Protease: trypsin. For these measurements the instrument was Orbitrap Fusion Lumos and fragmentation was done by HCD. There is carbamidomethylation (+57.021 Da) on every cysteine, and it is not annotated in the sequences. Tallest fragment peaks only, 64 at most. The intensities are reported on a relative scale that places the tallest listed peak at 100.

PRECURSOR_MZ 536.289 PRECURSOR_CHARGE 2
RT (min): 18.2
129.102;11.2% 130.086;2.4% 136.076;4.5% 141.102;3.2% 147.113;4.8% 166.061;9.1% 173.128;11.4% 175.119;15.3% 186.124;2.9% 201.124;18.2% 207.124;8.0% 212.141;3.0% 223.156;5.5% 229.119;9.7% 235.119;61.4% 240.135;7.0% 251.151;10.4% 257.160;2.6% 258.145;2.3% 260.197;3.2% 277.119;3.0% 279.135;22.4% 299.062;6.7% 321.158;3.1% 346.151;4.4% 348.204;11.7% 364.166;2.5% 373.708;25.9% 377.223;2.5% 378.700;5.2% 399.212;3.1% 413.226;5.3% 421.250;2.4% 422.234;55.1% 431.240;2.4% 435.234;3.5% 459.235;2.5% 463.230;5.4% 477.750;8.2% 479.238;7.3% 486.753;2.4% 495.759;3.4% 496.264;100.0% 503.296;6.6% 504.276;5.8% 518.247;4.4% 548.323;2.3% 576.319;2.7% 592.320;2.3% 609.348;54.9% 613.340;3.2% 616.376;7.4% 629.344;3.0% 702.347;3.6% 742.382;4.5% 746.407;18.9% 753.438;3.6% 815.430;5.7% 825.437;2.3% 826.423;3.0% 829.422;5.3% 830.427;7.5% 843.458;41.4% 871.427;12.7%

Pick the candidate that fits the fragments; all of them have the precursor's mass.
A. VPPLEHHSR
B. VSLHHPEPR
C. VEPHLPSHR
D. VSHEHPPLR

Choose C, VEPHLPSHR. Matched b and y ion counts: 3 for A, 2 for B, 12 for C and 2 for D.

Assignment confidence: 0.99
Interpreted peaks:
y1+: 175.119
a2+: 201.124
int(PH-CO): 207.124
int(HL-CO): 223.156
b2+: 229.119
int(PH): 235.119
int(HL): 251.151
int(PHL): 348.204
y6++: 373.708
y3+: 399.212
y7-H2O++: 413.226
y7++: 422.234
a4+: 435.234
b4+: 463.230
y8-H2O++: 477.750
y4-NH3+: 479.238
y8++: 486.753
y4+: 496.264
a5+: 548.323
b5+: 576.319
y5-NH3+: 592.320
y5+: 609.348
y6+: 746.407
y7+: 843.458